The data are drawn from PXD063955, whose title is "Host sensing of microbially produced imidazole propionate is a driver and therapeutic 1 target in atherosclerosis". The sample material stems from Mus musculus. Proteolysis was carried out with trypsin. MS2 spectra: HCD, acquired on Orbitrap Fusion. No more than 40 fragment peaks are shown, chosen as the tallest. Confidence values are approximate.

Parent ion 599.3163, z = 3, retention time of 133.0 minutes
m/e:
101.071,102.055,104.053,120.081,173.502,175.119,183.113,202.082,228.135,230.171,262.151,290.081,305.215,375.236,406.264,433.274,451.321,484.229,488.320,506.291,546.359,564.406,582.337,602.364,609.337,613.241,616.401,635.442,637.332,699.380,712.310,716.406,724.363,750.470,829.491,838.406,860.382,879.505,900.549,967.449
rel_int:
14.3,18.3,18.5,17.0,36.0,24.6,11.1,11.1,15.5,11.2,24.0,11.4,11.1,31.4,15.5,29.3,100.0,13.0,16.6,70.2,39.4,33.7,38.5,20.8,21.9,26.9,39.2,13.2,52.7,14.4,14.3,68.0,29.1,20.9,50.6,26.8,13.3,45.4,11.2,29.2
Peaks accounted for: 175.12 (y1) | 262.15 (y2) | 375.24 (y3) | 488.32 (y4) | 602.36 (y5) | 716.41 (y6) | 829.49 (y7) | 506.29 (b3) | 637.33 (b4) | 724.36 (b5) | 838.41 (b6) | 967.45 (b7) | 699.38 (y6-NH3) | 609.34 (a4) | 202.08 (internal-SN) | 228.14 (internal-LN) | 102.06 (E immonium) | 104.05 (M immonium) | 305.22 (tag ion)
Suggested sequence: (+304.21)-SGGMSNELNNIISR
Conf.: confident, 99%
Could also be: n/a
Modified residues: a TMTpro tag on the N-terminus
Elemental formula: C67[13C]7H127N21[15N]2O26S
Calculated mass: 1794.9219 Da
Mass error: +2.9 ppm
Matched intensity: 50%
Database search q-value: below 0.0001
Taxon: Mus musculus
Order taken from the database: S1-G3